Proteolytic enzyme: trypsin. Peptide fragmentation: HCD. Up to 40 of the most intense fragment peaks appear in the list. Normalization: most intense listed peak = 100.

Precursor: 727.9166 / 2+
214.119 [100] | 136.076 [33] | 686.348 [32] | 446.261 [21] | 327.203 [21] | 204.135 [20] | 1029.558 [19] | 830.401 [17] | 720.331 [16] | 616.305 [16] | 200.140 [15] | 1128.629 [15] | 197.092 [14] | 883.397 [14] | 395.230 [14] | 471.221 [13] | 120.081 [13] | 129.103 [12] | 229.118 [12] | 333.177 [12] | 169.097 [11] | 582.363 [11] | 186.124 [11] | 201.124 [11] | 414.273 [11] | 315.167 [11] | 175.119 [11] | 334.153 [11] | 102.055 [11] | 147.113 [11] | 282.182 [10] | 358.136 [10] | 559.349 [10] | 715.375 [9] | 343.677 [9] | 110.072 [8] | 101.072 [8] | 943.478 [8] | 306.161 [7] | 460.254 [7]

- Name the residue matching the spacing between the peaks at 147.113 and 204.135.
  The residue mass of glycine (G) is 57.021, which matches the gap of 57.022.

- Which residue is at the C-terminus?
  Lysine, symbol K.

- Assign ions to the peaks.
  147.113 y1 +K
204.135 y2 +G
333.177 y3 +E
446.261 y4 +I
559.349 y5 +I
1029.558 y9
1128.629 y10 +V
214.119 b2 +VN
327.203 b3 +I
129.103 y1-H2O
315.167 y3-H2O
197.092 b2-NH3
186.124 a2
358.136 int. DNQ
471.221 int. DNQL
101.072 imm Q
102.055 imm E

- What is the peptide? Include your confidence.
  1. VNIVDNQLIIEGK (confidence 0.99)

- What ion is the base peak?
  m/z 214.119 is labelled b2, which refers to the first 2 residues (VN), charge 1+.

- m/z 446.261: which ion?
  m/z 446.261 is due to y4, that is, the last 4 residues (IEGK), charge 1+.

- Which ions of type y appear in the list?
  y1, y2, y3, y4, y5, y9 and y10.